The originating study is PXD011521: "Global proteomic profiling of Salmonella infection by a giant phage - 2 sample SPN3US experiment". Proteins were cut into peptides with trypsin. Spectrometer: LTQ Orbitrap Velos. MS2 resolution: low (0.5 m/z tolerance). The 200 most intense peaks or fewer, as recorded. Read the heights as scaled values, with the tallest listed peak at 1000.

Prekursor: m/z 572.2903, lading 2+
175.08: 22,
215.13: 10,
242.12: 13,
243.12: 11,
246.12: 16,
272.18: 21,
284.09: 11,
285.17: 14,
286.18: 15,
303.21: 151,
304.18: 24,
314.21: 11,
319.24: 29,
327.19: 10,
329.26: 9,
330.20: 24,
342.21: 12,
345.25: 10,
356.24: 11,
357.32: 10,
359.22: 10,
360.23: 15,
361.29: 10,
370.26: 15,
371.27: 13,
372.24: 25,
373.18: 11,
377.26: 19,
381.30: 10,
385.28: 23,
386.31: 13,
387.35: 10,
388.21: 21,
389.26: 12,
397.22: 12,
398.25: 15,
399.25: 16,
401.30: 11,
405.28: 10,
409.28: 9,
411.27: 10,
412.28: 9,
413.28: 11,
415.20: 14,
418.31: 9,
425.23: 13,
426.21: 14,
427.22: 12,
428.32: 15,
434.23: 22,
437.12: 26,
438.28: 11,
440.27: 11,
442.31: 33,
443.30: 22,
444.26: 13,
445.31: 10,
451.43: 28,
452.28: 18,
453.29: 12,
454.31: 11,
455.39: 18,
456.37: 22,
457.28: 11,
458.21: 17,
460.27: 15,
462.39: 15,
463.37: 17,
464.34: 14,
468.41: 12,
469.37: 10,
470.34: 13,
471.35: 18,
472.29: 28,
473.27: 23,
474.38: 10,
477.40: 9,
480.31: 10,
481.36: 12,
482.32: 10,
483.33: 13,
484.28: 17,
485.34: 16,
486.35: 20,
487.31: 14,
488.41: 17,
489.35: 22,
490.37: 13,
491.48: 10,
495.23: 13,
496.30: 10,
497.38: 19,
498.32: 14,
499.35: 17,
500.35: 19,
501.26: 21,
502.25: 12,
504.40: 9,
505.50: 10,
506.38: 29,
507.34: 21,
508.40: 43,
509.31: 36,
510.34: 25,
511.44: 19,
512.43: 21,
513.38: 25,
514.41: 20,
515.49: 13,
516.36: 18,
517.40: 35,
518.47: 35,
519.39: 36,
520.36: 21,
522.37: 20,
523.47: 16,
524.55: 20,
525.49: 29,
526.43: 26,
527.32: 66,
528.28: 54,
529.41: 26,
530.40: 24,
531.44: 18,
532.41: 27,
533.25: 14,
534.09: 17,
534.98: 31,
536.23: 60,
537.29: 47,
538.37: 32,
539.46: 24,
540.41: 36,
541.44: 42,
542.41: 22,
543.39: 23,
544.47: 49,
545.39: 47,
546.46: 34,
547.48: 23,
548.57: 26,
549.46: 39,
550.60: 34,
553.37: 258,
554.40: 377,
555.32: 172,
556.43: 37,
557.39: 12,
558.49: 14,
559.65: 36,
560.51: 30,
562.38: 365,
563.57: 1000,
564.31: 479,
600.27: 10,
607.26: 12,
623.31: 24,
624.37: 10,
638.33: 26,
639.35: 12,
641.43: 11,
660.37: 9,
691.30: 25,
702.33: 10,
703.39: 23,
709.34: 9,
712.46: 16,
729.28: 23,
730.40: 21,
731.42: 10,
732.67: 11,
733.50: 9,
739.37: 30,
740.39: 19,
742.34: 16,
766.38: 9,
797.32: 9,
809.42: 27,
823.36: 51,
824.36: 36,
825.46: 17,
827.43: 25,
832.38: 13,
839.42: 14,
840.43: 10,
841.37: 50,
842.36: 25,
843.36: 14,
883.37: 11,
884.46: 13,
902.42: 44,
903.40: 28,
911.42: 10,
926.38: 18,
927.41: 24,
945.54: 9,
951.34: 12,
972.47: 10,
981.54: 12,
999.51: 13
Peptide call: QLYTGYDKR - 0.98
Modified residues: none
Elemental formula: C51H78N14O16
Calculated monoisotopic mass: 1142.5720 Da
Mass error: -5.2 ppm
Neutral mass: 1142.566 Da
Marked peaks: 175.08 [y1], 303.21 [y2], 388.21 [b3-NH3], 506.38 [b4], 563.57 [parent-H2O++], 638.33 [y5], 639.35 [y5 iso1], 739.37 [y6], 740.39 [y6 iso1], 823.36 [b7-H2O], 841.37 [b7], 842.36 [b7 iso1], 902.42 [y7], 903.40 [y7 iso1]